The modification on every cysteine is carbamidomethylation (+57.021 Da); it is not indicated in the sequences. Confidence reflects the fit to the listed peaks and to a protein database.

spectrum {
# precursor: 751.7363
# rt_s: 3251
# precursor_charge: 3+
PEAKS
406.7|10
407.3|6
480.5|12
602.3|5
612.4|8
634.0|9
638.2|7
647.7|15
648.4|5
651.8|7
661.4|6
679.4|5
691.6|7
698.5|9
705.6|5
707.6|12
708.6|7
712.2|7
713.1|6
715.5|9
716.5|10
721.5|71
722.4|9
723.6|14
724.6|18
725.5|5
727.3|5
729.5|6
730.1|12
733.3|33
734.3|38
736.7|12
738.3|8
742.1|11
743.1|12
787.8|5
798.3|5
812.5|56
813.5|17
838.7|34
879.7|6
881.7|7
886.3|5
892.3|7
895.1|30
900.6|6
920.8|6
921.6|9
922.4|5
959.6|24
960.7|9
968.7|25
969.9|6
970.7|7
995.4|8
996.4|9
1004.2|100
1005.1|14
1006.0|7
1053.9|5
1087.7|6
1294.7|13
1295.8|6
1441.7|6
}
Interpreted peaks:
  406.7 y7^2
  480.5 y8^2
  612.4 b11^2
  647.7 b12^2
  661.4 b6-H2O
  679.4 b6
  698.5 y6-NH3
  715.5 y6
  721.5 b13^2
  723.6 y13^2
  787.8 y14^2
  812.5 y7
  813.5 y7+i
  838.7 y15^2
  895.1 y16^2
  959.6 y8
  960.7 y8+i
  968.7 y17^2
  969.9 b17^2
  1004.2 y18^2
  1087.7 y10
  1294.7 b12
  1295.8 b12+i
  1441.7 b13
Match: FVAFLTEETKGAFPTWLAPK
Confidence: near certain, 99%
Modifications: none | Molecular formula: C110H161N23O28 | Theoretical neutral mass: 2252.1881 Da | Bond coverage: 12 of 19 | From protein: Threonine--tRNA ligase (thrS, P67584) | Protein's organism: Staphylococcus aureus | Neutral mass: 2252.187 Da

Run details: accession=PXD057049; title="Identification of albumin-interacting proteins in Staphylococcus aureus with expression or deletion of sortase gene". The origin of the sample is Staphylococcus aureus. Sample details: genotype: wild type; treatment: albumin bait; extract: albumin pull-down. Digestion protease: trypsin. The instrument was LTQ Orbitrap Elite, and the fragmentation method was CID. The fragment scans are low resolution (about ±0.5 m/z).